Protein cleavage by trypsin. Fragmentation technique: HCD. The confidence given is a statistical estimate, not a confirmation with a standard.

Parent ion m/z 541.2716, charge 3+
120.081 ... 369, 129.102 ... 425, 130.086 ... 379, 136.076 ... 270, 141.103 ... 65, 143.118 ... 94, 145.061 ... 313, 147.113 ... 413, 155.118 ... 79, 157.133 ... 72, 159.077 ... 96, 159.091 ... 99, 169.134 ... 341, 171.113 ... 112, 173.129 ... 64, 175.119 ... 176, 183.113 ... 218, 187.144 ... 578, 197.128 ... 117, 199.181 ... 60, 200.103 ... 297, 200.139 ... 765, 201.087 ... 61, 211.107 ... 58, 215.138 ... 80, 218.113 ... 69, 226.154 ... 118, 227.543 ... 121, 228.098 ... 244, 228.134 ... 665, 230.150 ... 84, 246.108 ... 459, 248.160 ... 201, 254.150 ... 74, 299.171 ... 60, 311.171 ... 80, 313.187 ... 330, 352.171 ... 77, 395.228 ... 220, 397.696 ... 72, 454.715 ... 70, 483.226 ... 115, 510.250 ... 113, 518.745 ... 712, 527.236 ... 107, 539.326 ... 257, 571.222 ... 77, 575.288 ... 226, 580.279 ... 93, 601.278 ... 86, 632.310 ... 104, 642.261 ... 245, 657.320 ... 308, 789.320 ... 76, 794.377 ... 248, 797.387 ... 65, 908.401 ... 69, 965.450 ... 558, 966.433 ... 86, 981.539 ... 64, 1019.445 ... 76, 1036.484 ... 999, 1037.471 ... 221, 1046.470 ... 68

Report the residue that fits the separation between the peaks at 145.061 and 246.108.
Spacing 101.047 -> threonine (T), residue mass 101.048.

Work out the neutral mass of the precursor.
1620.793 Da, from (m/z − 1.00728) × 3.

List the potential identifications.
SGTLNIAGNHFDFTK (99%)

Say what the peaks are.
y9 at 1036.484, LN-28 internal at 200.139, y9(2+) at 518.745, LN internal at 228.134, TL-28 internal at 187.144, y8 at 965.450, b3 at 246.108, y1-18 at 129.102, y1 at 147.113, y1-17 at 130.086, F immonium at 120.081, b2 at 145.061, y5 at 657.320, y6 at 794.377, b3-18 at 228.098, y10(2+) at 575.288, y3 at 395.228, y2 at 248.160, TL-18 internal at 197.128, y8(2+) at 483.226, y4 at 510.250, y11(2+) at 632.310, GT internal at 159.077, y2-18 at 230.150, TL internal at 215.138, y9-17 at 1019.445, y6(2+) at 397.696, y7(2+) at 454.715, a3 at 218.113, NIA internal at 299.171

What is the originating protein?
Arginine transport ATP-binding protein ArtP (artP, P0AAF8), residues 56 to 70.

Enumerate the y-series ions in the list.
y1, y2, y3, y4, y5, y6, y7, y8, y9, y10 and y11.

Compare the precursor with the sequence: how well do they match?
The calculated m/z equals 541.2705; accordingly, the error equals +2.1 ppm.

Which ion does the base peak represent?
That's y9 at m/z 1036.484, in other words the last 9 residues (AGNHFDFTK), charge 1+.